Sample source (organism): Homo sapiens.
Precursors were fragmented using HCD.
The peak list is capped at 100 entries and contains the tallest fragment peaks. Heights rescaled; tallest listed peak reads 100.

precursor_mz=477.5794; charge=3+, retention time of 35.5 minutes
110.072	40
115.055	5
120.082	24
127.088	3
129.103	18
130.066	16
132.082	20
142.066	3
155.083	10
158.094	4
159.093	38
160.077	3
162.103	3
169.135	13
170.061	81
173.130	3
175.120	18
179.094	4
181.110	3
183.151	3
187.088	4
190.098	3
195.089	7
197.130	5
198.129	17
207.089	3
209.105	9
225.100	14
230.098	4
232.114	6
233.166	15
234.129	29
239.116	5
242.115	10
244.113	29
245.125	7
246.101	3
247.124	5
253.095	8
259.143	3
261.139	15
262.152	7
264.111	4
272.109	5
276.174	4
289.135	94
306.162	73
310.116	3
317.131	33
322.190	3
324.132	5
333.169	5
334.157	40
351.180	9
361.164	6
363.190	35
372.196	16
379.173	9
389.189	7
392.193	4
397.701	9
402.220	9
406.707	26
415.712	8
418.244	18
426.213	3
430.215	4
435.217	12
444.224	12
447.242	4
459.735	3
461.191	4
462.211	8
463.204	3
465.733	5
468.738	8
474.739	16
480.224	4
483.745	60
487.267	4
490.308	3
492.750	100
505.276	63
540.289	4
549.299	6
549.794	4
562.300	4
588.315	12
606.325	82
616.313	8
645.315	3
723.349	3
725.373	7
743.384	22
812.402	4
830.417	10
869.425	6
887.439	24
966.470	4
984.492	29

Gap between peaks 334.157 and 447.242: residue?
A difference of 113.085 is observed; it matches leucine or isoleucine (L/I), residue mass 113.084.

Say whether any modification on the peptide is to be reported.
No reportable modification.

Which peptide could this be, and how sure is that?
1. WFIPGSHTSGVSR	near certain, 99%

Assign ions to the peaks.
175.120	y1+ +R
262.152	y2+ +S
418.244	y4+ +GV
505.276	y5+ +S
606.325	y6+ +T
743.384	y7+ +H
372.196	y7++
830.417	y8+ +S
415.712	y8++
887.439	y9+ +G
444.224	y9++
984.492	y10+ +P
492.750	y10++
334.157	b2+ +WF
447.242	b3+ +I
158.094	y1-NH3+
245.125	y2-NH3+
487.267	y5-H2O+
588.315	y6-H2O+
725.373	y7-H2O+
363.190	y7-H2O++
812.402	y8-H2O+
406.707	y8-H2O++
869.425	y9-H2O+
435.217	y9-H2O++
483.745	y10-H2O++
540.289	y11-H2O++
306.162	a2+
127.088	internal PG-CO
155.083	internal PG
207.089	internal SH-H2O
225.100	internal SH
239.116	internal HT
242.115	internal PGS
379.173	internal PGSH
480.224	internal PGSHT
110.072	Imm-H
120.082	Imm-F
159.093	Imm-W

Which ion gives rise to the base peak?
The signal at m/z 492.750 is annotated y10++: the last 10 residues (PGSHTSGVSR), charge 2+.

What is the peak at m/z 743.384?
That peak, m/z 743.384, is y7+: the last 7 residues (HTSGVSR), charge 1+.